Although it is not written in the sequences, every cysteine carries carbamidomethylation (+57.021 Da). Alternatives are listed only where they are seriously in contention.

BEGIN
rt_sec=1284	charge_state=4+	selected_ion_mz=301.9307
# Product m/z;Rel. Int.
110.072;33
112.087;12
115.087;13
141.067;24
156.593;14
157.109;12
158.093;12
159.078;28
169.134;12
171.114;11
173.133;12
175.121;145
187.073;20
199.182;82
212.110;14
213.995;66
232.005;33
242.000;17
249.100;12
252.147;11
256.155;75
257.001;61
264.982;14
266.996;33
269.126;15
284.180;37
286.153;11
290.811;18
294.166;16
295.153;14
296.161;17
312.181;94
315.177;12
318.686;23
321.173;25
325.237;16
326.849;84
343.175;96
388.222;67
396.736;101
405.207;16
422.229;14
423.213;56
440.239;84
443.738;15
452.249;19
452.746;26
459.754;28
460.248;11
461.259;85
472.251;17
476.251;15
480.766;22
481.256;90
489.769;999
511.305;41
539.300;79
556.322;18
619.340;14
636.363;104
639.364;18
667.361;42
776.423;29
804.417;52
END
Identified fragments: 175.121 -> y1; 312.181 -> y2; 156.593 -> y2^2; 440.239 -> y3; 636.363 -> y5; 318.686 -> y5^2; 396.736 -> y6^2; 461.259 -> y7^2; 489.769 -> y8^2; 326.849 -> y8^3; 157.109 -> y1-H2O; 158.093 -> y1-NH3; 295.153 -> y2-NH3; 422.229 -> y3-H2O; 423.213 -> y3-NH3; 212.110 -> y3-NH3^2; 619.340 -> y5-NH3; 388.222 -> y6-NH3^2; 452.249 -> y7-H2O^2; 452.746 -> y7-NH3^2; 480.766 -> y8-H2O^2; 481.256 -> y8-NH3^2; 199.182 -> a2; 159.078 -> int(GE-CO); 171.114 -> int(LG); 187.073 -> int(GE); 286.153 -> int(ER); 343.175 -> int(GER); 110.072 -> Imm-H; 112.087 -> Imm-R-NH3
Candidate: LLGERPVQHR (almost certain, 99%)
Modified residues: none
Chemical formula: C52H89N19O14
Calculated mass: 1203.6836 Da
Bonds covered: 7 of 9
Protein match: Macrophage-capping protein (CAPG, P40121)
Precursor neutral mass: 1203.694 Da
Stretches of unproven order: P6-V7

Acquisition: The sample originates from Homo sapiens. Fragmented by HCD.